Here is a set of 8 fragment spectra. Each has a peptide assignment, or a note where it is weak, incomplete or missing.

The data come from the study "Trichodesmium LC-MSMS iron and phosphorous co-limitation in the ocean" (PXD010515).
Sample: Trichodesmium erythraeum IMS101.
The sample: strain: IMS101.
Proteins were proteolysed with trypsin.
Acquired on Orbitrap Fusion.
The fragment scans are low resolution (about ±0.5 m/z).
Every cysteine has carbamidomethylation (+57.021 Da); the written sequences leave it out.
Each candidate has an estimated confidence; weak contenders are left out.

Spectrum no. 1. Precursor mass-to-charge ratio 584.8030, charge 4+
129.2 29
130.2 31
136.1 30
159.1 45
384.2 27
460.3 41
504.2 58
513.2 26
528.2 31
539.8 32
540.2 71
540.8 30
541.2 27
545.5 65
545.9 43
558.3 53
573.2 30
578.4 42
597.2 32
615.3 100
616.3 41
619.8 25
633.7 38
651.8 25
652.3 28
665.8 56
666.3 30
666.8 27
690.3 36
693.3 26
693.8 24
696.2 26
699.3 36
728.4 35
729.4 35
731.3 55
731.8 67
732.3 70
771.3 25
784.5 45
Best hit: AGM(ox)KDPGRPIGSFMFLGPTGVGK
Certainty: toss-up
Runners-up: AGMKDPGRPIGSFM(ox)FLGPTGVGK, long shot
Too few site-determining ions to place the modification firmly.
Annotated peaks under the best match:
y6 558.3
y7 615.3
y8 728.4
b13 2+ 665.8
b14 2+ 731.8
b2 or y1-H2O 129.2

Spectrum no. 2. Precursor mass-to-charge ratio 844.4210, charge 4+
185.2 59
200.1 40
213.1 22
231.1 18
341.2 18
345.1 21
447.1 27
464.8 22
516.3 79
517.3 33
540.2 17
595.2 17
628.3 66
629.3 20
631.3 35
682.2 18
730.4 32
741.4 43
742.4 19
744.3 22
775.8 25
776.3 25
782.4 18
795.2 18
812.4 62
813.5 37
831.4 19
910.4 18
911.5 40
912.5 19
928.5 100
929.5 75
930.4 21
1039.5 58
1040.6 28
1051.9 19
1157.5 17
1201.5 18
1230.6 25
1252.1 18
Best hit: VIDDNFGLTEGLMTTVHAMTATQPTVDGPSKK
Certainty: toss-up
Annotated peaks:
y5 516.3
y6 631.3
y7 730.4
y8 831.4
y9 928.5
y9 2+ 464.8
y11 1157.5
b2 213.1
y3-NH3 345.1
y9-H2O 910.4
y9-NH3 911.5
y10-NH3 1039.5
b5-NH3 540.2
b7-NH3 744.3
a2 185.2
y5 isotope 517.3
y9-NH3 isotope 912.5
y9 isotope 929.5
y10-NH3 isotope 1040.6

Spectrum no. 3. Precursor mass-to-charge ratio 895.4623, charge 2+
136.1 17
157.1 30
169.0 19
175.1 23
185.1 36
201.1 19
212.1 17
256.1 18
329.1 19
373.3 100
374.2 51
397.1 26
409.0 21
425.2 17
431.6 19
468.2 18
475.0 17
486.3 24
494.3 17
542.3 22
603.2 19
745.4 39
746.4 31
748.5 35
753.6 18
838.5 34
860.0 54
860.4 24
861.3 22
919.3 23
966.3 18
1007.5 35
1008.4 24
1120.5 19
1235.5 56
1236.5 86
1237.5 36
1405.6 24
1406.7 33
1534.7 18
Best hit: AIAEGIDLFDCVIPTR
Certainty: near certain
Annotated peaks:
y1 175.1
y3 373.3
y4 486.3
y6 745.4
y7 860.4
y8 1007.5
y9 1120.5
y10 1235.5
y12 1405.6
y13 1534.7
y15 2+ 860.0
b2 185.1
b3 256.1
y4-H2O 468.2
b5-NH3 425.2
a2 157.1
y8 isotope 1008.4

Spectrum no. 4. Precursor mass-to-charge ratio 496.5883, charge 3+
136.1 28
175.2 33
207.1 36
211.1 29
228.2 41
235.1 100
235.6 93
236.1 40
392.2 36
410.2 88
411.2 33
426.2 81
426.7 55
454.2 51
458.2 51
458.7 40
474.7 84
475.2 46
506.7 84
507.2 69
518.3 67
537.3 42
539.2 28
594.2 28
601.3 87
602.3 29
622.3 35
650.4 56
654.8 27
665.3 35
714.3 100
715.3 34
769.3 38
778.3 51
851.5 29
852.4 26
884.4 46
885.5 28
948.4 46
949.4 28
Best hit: VQFTPHLM(ox)PM(ox)VR
Certainty: near certain
Annotated peaks:
y1 175.2
y4 518.3
y5 665.3
y6 778.3
y7 2+ 458.7
y8 2+ 506.7
b2 228.2
b2-NH3 or y3 2+ 211.1

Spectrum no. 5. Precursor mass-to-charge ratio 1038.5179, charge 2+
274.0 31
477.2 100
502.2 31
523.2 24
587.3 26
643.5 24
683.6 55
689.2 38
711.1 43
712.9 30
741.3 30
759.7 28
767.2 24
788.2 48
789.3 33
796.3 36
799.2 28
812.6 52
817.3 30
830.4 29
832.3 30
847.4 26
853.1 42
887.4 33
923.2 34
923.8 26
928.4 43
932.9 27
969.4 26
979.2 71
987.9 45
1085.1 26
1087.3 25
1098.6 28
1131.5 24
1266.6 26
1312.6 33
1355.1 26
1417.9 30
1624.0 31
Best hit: DASINPSM(ox)IDEVVLVGGSTR
Certainty: very likely
Annotated peaks:
y5 477.2
y7 689.2
y8 788.2
y9 887.4
y11 1131.5
b3 274.0
b8 832.3
b9-NH3 928.4

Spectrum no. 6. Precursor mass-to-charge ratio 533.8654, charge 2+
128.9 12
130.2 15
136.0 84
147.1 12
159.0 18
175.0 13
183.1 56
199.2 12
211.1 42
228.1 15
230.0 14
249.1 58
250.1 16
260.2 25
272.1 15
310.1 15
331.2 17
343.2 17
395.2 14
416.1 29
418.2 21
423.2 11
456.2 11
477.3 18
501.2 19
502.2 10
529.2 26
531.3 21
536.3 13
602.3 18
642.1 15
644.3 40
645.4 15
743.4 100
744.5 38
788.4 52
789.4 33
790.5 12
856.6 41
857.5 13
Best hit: IPIVLISALK
Certainty: near certain
Annotated peaks:
y1 147.1
y2 260.2
y3 331.2
y4 418.2
y5 531.3
y6 644.3
y7 743.4
y8 856.6
y9 2+ 477.3
b2 211.1
b4 423.2
b5 536.3
a2 183.1
a4 395.2
y6 isotope 645.4
y7 isotope 744.5
y8 isotope 857.5

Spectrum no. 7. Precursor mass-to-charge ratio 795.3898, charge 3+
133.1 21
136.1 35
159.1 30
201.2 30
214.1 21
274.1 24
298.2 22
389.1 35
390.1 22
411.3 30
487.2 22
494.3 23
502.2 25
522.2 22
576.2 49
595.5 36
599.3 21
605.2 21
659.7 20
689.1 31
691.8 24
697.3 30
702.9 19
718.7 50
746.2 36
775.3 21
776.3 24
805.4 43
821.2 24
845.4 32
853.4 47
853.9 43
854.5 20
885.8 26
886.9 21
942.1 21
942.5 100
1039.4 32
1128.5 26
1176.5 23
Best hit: no confident match

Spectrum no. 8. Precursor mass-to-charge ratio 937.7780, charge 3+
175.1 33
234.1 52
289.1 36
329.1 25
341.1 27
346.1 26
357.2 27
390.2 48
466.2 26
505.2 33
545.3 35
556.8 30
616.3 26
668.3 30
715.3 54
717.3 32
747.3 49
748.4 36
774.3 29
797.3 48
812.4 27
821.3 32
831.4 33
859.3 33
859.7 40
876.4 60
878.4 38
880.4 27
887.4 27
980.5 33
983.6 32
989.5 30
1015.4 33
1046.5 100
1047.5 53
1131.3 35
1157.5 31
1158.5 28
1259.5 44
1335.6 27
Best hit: unknown